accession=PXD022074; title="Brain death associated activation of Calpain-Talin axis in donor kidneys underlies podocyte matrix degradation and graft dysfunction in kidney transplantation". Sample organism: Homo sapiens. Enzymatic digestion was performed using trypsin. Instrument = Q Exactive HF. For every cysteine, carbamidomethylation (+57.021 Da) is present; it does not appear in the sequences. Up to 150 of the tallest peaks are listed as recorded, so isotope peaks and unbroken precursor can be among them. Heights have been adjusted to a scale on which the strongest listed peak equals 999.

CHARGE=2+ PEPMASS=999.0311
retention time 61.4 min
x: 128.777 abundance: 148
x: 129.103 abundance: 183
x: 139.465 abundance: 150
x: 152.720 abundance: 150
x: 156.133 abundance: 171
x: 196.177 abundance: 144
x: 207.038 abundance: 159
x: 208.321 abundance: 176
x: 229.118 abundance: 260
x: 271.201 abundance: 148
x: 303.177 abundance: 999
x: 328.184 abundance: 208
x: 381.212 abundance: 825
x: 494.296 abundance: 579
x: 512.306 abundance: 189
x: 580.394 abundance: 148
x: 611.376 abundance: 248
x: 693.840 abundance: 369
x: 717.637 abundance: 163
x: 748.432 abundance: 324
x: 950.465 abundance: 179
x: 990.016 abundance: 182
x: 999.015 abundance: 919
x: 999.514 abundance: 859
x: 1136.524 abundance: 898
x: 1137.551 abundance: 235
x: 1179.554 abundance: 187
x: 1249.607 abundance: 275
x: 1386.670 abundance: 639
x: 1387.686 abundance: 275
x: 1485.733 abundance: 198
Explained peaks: 303.177 = y3 +GAR, 950.465 = y9, 1136.524 = y11 +GE, 1249.607 = y12 +L, 1386.670 = y13 +H, 693.840 = y13^2+, 1485.733 = y14 +V, 512.306 = b5, 611.376 = b6 +V, 748.432 = b7 +H, 381.212 = b4-18, 494.296 = b5-18, 990.016 = p-18^2+, 999.015 = p^2+, 999.514 = p^2+ isotope, 1387.686 = y13 isotope
Top hit: [+26.0157]-LASTLVHLGEYQAAVDGAR, probability 40%
Precursor neutral mass: 1996.048 Da